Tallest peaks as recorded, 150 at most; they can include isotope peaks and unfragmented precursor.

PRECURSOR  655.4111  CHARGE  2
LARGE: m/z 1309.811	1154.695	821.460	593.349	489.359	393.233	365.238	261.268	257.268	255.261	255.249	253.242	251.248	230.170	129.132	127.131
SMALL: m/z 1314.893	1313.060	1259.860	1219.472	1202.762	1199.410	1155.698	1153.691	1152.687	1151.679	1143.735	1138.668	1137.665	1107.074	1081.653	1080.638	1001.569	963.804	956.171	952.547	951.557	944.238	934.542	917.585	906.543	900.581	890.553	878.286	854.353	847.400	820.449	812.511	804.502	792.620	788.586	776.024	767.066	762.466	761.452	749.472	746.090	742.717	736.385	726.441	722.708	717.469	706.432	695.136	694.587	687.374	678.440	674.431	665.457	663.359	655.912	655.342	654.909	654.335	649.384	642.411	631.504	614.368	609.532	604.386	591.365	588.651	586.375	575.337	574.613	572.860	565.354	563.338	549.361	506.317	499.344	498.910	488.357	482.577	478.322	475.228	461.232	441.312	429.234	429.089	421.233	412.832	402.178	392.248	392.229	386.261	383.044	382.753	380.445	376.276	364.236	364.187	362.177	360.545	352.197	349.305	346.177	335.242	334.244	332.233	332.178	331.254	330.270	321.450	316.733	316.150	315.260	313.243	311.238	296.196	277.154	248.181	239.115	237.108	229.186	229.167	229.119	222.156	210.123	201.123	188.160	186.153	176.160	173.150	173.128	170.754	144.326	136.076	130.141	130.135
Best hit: [TMT6plex]-YLSIDLK[TMT6plex] (50%) / [TMT6plex]-YLSLDLK[TMT6plex] (50%)
Observed mass: 1308.808 Da
Marked peaks for the first candidate:
127.131 → tag reporter
129.132 → tag reporter
130.135 → tag reporter
130.141 → tag reporter
136.076 → imm Y
230.170 → tag ion
316.150 → int SID
365.238 → a1
376.276 → y1
393.233 → b1
429.234 → int LSID
478.322 → a2
489.359 → y2
506.317 → b2
565.354 → a3
575.337 → b3-H2O
586.375 → y3-H2O
593.349 → b3
604.386 → y3
678.440 → a4
706.432 → b4
717.469 → y4
804.502 → y5
821.460 → b5
906.543 → a6
917.585 → y6
934.542 → b6
1309.811 → precursor

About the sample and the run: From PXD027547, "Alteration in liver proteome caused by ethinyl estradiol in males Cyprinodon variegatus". Species of origin: Cyprinodon variegatus. Recorded for this sample: run type: fraction series; material: liver; sex: male; TMT mix: 5 ethinyl estradiol 100 ng/L pools and 5 solvent control (DMSO) pools; time: 7 days exposure. Enzyme used for proteolysis: trypsin. For these measurements the instrument was LTQ Orbitrap Elite.